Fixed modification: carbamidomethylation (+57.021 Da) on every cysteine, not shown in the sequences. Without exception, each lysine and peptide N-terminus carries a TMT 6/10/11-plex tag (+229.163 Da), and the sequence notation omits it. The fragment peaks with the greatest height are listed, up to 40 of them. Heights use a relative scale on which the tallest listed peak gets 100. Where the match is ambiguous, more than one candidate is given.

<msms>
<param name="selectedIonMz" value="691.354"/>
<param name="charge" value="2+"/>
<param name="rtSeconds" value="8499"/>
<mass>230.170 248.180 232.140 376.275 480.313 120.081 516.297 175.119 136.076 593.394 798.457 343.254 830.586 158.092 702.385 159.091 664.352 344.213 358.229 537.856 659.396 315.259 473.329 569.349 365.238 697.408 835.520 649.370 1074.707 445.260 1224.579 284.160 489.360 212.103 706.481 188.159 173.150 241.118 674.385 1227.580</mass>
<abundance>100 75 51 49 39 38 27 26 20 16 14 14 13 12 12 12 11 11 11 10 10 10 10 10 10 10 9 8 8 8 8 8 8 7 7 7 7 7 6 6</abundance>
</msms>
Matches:
* NTAWVSFDGR (prob. 0.99)
Formula: C59[13C]4H93N16[15N]O18; Matched intensity: 39%; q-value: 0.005; Source protein: NAD kinase (NADK, O95544); Measured neutral mass: 1380.693 Da
Peak assignments:
120.081,imm(F)
158.092,y1-NH3+
159.091,imm(W)
175.119,y1+
230.170,intact tag
232.140,y2+
344.213,b1+
445.260,b2+
516.297,b3+

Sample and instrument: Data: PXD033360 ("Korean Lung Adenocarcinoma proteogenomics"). Organism(s): Homo sapiens. The sample: material: lung tissue; clinical group: never-smoker lung adenocarcinoma without EGFR or ALK alteration; extract: tryptic peptides, high-pH reversed-phase fraction, global proteome; fraction: 23. Digestion was done with trypsin. Precursors were fragmented using HCD; instrument: Q Exactive.